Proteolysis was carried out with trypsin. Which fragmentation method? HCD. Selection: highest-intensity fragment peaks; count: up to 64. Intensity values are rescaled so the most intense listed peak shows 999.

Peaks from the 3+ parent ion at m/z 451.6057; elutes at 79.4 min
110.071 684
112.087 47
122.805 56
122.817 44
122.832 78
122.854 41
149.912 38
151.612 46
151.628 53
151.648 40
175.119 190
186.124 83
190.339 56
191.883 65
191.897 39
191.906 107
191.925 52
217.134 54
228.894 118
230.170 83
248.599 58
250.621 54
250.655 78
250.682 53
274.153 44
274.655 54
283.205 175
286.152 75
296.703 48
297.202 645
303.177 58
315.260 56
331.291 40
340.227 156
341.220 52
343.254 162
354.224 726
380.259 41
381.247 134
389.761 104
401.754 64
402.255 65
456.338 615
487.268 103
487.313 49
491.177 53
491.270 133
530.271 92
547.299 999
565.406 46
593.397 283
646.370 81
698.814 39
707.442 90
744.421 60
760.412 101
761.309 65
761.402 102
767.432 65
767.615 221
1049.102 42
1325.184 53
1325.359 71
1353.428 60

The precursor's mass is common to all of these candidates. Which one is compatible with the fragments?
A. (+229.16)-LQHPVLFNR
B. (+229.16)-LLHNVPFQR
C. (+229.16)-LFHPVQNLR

(+229.16)-LLHNVPFQR, listed as B.

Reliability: 0.99
Ions assigned: 175.119 (y1), 303.177 (y2), 547.299 (y4), 274.153 (y4^2+), 646.370 (y5), 760.412 (y6), 343.254 (b1), 456.338 (b2), 593.397 (b3), 297.202 (b3^2+), 707.442 (b4), 354.224 (b4^2+), 286.152 (y2-NH3), 530.271 (y4-NH3), 315.260 (a1), 565.406 (a3), 110.071 (H immonium), 112.087 (R-NH3 immonium), 230.170 (intact tag)